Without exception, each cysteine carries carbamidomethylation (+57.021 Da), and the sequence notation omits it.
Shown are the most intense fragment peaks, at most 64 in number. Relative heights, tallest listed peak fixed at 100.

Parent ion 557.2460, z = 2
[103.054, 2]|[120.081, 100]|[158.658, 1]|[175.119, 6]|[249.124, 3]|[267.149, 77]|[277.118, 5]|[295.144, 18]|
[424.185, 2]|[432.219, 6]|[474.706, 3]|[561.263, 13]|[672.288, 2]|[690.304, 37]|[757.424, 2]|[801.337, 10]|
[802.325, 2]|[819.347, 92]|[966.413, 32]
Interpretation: FFEEEQER (99%)
PTMs: none
Organism: Homo sapiens
Measured neutral mass: 1112.477 Da
Order not shown by the fragments: Q6-E7
Interpreted peaks: 175.119 (y1), 432.219 (y3), 561.263 (y4), 690.304 (y5), 819.347 (y6), 966.413 (y7), 295.144 (b2), 424.185 (b3), 672.288 (y5-H2O), 801.337 (y6-H2O), 802.325 (y6-NH3), 474.706 (y7-H2O^2+), 267.149 (a2), 249.124 (int(FE-CO)), 277.118 (int(FE)), 120.081 (immonium F)

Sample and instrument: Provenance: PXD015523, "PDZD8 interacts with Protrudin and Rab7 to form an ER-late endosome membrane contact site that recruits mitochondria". Source species: Homo sapiens. Conditions of this sample: strain: HCT116; material: cells; treatment: DSP crosslinking; extract: immunoprecipitation, on-bead tryptic digest. The peptides result from digestion with trypsin. The peptides were measured on Q Exactive Plus. Processing: isotope clusters collapsed and converted to charge 1; other peaks left as measured.